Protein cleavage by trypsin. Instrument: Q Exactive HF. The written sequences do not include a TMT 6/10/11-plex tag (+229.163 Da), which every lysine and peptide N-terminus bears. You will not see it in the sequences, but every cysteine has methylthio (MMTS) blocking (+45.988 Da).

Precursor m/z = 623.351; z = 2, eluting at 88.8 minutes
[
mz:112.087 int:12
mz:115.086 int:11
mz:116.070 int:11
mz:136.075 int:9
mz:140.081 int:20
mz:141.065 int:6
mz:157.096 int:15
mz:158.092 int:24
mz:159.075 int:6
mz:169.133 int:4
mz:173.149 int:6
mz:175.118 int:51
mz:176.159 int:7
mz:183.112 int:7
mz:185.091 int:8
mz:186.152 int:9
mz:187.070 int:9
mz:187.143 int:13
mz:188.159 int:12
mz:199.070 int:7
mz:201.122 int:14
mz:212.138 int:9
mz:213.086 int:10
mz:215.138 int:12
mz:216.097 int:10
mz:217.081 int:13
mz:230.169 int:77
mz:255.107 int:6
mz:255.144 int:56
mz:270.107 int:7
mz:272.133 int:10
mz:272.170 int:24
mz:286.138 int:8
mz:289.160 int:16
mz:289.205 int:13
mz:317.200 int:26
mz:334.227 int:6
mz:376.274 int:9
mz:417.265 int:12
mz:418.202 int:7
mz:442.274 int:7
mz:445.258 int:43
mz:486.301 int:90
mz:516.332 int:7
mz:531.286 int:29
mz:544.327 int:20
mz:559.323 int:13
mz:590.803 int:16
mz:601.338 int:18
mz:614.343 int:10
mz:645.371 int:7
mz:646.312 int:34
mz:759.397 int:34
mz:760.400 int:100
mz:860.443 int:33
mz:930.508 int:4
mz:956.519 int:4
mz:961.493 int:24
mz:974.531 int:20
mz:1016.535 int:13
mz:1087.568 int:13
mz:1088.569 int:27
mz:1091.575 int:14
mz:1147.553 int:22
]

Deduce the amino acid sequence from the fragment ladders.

Precursor: m/z 623.351; charge: 2+; neutral mass: 1244.687 Da.

y series, read from the C-terminus, beginning at water plus a proton (19.018):
y1 175.118: +156.100 = R
y2 272.170: +97.052 = P
y4 486.301: +214.131 = a gap (could be L/I + T, in either order)
Interval from the last y ion to the full peptide (MH+): 759.39 = residues not identified by this step

Here is the b series, read from the N-terminus and starting from a proton (1.007):
b1 317.200: +316.193 = S with the terminal +229.16
b2 445.258: +128.058 = Q
b3 544.327: +99.069 = V
b4 645.371: +101.044 = T
b5 760.400: +115.029 = D
b7 974.531: +214.131 = a gap (could be L/I + T, in either order)
Taking water and the last b ion from MH+ leaves 253.15 = a gap (could be P + R, in either order)

Combined: SQVTD{214.131}PR. These steps give only the mass of each gap.

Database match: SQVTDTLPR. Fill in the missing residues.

- TL: calculated 214.132, observed 214.131
Calculated mass 1244.693 Da; observed 1244.687 Da.

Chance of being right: 99%
Explained peaks: b5 (760.400) | y4 (486.301) | tag ion (230.169) | y2-NH3 (255.144) | y1 (175.118) | b2 (445.258) | b1 (317.200) | y2 (272.170) | y1-NH3 (158.092) | b3 (544.327) | b7 (974.531) | internal VT (201.122) | internal TL-CO (187.143) | a1 (289.205) | internal TD (217.081) | internal TL (215.138) | a2 (417.265) | immonium R-NH3 (112.087) | precursor-H2O(2+) (614.343) | b4 (645.371) | a3 (516.332) | internal VT-H2O (183.112) | internal TD-H2O (199.070) | b7-H2O (956.519)